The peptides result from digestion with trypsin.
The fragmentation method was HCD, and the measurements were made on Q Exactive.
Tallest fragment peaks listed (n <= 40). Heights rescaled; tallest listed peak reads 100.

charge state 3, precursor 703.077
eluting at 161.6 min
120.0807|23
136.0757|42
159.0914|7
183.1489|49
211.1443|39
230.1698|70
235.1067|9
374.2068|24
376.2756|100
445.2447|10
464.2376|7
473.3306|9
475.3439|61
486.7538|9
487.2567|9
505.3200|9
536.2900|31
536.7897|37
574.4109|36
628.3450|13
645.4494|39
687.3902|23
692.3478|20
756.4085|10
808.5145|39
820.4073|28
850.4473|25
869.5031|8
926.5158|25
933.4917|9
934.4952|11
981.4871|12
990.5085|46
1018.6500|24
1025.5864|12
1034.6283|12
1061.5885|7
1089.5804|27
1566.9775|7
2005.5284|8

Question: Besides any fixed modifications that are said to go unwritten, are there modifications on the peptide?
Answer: Yes, report a TMT 6/10/11-plex tag on the N-terminus, oxidation on M2 and a TMT 6/10/11-plex tag on K15.

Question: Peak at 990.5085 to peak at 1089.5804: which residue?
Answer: Delta = 99.0719; match: valine (V) (residue mass 99.0684).

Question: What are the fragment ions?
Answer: immonium Y at 136.0757, PL-CO internal at 183.1489, PL internal at 211.1443, tag ion at 230.1698, YA internal at 235.1067, PLY internal at 374.2068, y1 at 376.2756, PLYA internal at 445.2447, b2 at 464.2376, y2 at 475.3439, y3 at 574.4109, y4 at 645.4494, b4 at 692.3478, b5-CH4SO at 756.4085, y5 at 808.5145, b5 at 820.4073, b7-CH4SO at 926.5158, b6 at 933.4917, b6 M+1 at 934.4952, b7 at 990.5085, y7 at 1018.6500, b8-CH4SO at 1025.5864, a8 at 1061.5885, b8 at 1089.5804

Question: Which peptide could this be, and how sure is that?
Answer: [TMT6plex]-SM[Oxidation]LDQLGVPLYAVVK[TMT6plex]
Match confidence: 99%

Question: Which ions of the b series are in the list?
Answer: b2, b4, b5, b6, b7 and b8.

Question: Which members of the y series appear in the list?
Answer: y1, y2, y3, y4, y5 and y7.